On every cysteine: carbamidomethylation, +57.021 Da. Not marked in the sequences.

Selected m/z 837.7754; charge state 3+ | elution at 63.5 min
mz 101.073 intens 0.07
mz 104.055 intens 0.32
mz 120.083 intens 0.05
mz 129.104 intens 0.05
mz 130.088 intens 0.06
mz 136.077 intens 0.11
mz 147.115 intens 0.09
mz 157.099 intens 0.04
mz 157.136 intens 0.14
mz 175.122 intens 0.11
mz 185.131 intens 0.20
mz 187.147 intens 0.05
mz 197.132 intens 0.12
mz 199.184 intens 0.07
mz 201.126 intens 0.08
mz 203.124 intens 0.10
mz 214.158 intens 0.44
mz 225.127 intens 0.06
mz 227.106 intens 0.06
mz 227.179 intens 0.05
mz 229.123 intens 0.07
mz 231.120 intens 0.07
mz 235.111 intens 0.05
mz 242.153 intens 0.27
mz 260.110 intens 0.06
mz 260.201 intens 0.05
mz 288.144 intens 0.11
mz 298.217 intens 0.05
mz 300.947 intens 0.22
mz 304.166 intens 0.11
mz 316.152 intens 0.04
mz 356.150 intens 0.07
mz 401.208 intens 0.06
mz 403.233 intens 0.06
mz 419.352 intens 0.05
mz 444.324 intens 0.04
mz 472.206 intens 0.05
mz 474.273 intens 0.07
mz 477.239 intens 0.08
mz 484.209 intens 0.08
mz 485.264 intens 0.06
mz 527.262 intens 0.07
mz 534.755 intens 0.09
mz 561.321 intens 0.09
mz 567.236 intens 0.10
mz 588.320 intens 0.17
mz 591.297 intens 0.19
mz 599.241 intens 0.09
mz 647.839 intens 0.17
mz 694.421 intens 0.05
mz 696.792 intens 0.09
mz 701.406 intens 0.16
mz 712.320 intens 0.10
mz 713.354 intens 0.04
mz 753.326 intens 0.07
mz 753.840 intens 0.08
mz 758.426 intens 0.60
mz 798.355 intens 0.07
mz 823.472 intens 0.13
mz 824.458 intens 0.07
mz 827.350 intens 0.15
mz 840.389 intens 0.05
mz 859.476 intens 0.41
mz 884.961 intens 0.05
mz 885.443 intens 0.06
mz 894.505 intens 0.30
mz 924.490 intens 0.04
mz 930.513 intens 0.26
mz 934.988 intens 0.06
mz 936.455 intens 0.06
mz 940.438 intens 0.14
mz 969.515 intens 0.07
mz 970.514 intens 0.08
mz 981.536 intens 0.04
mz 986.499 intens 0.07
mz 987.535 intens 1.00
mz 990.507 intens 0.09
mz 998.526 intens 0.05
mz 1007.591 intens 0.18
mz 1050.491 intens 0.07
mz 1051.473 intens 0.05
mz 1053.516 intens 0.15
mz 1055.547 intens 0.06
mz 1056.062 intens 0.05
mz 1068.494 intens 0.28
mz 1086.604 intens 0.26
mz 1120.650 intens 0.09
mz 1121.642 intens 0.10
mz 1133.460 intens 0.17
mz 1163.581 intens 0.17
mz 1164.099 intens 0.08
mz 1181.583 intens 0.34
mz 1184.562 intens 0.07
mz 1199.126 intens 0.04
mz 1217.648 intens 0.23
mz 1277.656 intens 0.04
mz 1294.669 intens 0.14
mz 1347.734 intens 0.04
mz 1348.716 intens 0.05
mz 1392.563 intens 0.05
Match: QIPEEQDIDLIMVGATGLNAVER, very strong, 99%
Modifications: none
Chemical formula: C107H179N29O38S
Precursor mass error: +14.2 ppm
Matched intensity: 58%
Bonds covered: 16 of 22
Residues the ladder does not order: Q1-I2, P3-D7, I8-D9
Fragment annotation: 101.07 a1 | 104.06 imm M | 129.10 internal VG-CO | 157.10 internal VG | 175.12 y1 | 199.18 internal LI-CO | 201.13 internal DI-CO | 203.12 internal MV-CO | 214.16 a2 | 225.13 b2-NH3 | 227.11 internal PE | 227.18 internal LI | 229.12 internal DI | 231.12 internal MV | 242.15 b2 | 288.14 internal MVG | 304.17 y2 | 356.15 internal PEE | 403.23 y3 | 474.27 y4 | 484.21 internal PEEQ | 485.26 y10-H2O++ | 588.32 y5 | 599.24 internal PEEQD | 701.41 y6 | 712.32 internal PEEQDI | 758.43 y7 | 840.39 b7 | 859.48 y8 | 930.51 y9 | 936.46 b8-NH3 | 969.52 y10-H2O | 970.51 y10-NH3 | 987.54 y10 | 1050.49 b9-H2O | 1051.47 b9-NH3 | 1068.49 b9 | 1086.60 y11 | 1163.58 b10-H2O | 1181.58 b10 | 1217.65 y12 | 1277.66 b11-NH3 | 1294.67 b11

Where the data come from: Conditions of this sample: material: bacterial cells; medium: meat simulation medium; time: exponential growth phase. Protein digestion was performed with trypsin. Note that the data were acquired on Q Exactive HF-X with HCD fragmentation.